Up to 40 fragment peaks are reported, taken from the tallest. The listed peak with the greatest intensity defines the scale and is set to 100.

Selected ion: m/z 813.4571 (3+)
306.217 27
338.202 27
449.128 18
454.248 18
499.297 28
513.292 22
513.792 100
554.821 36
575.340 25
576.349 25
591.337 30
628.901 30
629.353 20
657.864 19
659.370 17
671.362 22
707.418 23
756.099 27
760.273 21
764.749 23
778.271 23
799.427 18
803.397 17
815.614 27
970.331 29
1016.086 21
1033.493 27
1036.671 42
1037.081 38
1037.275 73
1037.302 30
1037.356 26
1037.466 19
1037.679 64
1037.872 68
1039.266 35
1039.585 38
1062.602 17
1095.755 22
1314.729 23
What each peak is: y5^2+ 338.202, y11^2+ 629.353, y12 +G 1314.729, y12^2+ 657.864, b8^2+ 513.292, b10^2+ +VG 591.337
Candidate sequences:
1. KRQLLQEEVGPVGVETMRQLK, 60%
Precursor neutral mass: 2437.349 Da

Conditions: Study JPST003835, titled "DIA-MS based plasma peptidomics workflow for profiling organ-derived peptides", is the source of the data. Material from Mus musculus was analysed. The sample: material: kidney; extract: endogenous peptide extract. Which protease was used? None; the peptides were measured undigested. Recorded on timsTOF HT.